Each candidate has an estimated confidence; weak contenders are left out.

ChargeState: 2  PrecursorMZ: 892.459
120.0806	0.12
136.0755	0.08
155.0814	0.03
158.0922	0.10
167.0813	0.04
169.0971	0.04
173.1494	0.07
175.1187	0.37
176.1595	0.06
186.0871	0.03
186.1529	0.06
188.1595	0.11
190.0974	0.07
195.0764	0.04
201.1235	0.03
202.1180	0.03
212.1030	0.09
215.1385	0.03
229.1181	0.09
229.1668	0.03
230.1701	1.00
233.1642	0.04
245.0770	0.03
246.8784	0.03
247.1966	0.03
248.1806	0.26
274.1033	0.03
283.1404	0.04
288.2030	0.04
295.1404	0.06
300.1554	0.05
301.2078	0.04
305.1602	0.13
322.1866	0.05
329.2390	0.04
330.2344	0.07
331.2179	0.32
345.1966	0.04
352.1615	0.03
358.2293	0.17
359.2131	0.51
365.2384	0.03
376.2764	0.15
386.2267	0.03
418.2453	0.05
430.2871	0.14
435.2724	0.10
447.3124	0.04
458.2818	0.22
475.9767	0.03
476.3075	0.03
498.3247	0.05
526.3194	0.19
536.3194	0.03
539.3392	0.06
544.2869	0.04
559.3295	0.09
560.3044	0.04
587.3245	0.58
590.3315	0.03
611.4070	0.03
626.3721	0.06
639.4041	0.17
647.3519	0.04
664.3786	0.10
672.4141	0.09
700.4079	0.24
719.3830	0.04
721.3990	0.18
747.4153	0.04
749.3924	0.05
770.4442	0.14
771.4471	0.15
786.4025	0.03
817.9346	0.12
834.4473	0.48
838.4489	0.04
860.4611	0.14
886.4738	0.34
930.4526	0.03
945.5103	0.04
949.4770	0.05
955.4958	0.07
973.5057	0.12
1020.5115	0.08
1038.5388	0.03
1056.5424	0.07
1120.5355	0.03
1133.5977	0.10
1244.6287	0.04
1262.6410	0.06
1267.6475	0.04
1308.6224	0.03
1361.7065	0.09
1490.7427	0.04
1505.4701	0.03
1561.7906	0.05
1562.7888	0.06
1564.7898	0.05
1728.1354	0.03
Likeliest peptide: (+229.16)-EVELADSM(+15.99)QTLFR
Match probability: 99%
Calculated mass: 1782.9025 Da
Source protein: Neurofibromin (Nf1, P97526)
Protein positions: 1266-1278
Taxon: Rattus norvegicus
Precursor neutral mass: 1782.903 Da
Explained peaks: 175.1187 y1 | 322.1866 y2 | 435.2724 y3 | 536.3194 y4 | 664.3786 y5 | 359.2131 b1 | 458.2818 b2 | 587.3245 b3 | 700.4079 b4 | 771.4471 b5 | 886.4738 b6 | 973.5057 b7 | 1120.5355 b8 | 158.0922 y1-NH3 | 305.1602 y2-NH3 | 418.2453 y3-NH3 | 647.3519 y5-NH3 | 747.4153 y6-CH4SO | 834.4473 y7-CH4SO | 949.4770 y8-CH4SO | 1020.5115 y9-CH4SO | 1133.5977 y10-CH4SO | 1262.6410 y11-CH4SO | 1308.6224 y11-H2O | 1361.7065 y12-CH4SO | 955.4958 b7-H2O | 1056.5424 b8-CH4SO | 331.2179 a1 | 430.2871 a2 | 559.3295 a3 | 672.4141 a4 | 945.5103 a7 | 860.4611 p-CH4SO^2 | 274.1033 internal-ADS | 300.1554 internal-LAD | 120.0806 Imm-F | 230.1701 whole tag

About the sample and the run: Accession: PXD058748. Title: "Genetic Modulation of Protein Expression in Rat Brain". The sample was sourced from Rattus norvegicus. Experimental condition: material: whole brain. The digesting enzyme was trypsin. Fragmentation was carried out by HCD, with Orbitrap Fusion as the instrument.